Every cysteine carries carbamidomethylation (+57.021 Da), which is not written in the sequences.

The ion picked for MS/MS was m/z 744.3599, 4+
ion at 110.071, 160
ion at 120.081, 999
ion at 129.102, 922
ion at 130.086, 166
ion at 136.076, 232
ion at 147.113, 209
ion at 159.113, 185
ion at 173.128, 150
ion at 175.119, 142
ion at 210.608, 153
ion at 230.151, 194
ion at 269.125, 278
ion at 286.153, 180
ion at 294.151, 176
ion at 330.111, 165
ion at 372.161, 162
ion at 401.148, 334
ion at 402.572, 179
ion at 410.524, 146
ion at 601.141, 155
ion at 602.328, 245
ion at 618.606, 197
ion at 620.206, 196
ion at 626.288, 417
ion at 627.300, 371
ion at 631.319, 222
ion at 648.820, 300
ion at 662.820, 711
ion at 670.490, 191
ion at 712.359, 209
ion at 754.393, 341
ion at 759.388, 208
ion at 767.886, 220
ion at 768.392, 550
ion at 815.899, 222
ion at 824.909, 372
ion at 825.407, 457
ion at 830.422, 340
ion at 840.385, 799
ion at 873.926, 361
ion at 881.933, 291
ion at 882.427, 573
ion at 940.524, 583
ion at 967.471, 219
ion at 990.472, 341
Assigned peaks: 147.113 [y1 +K] | 712.359 [y18³⁺] | 286.153 [b2 +ER] | 626.288 [b5 +PQD] | 840.385 [b7 +VD] | 627.300 [b10²⁺ +QRE] | 662.820 [b11²⁺ +A] | 767.886 [b13²⁺ +PL] | 824.909 [b14²⁺ +N] | 882.427 [b15²⁺ +N[Deamidated]] | 129.102 [y1-H2O] | 130.086 [y1-NH3] | 269.125 [b2-NH3] | 815.899 [b14-H2O²⁺] | 990.472 [b17-H2O²⁺] | 120.081 [imm F] | 825.407 [b14²⁺ iso1]
Best match: ERPQDVDQREAPLNN[Deamidated]FSVAQCQLMK (about even, 45%); or ERPQDVDQREAPLN[Deamidated]NFSVAQCQLMK (less likely, 15%); or ERPQDVDQREAPLNNFSVAQCQ[Deamidated]LMK (less likely, 10%); or ERPQDVDQREAPLNNFSVAQ[Deamidated]CQLMK (less likely, 10%)

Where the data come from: The sample originates from Homo sapiens. Protease for the digest: trypsin. MS/MS on Orbitrap Fusion Lumos, fragmentation by HCD.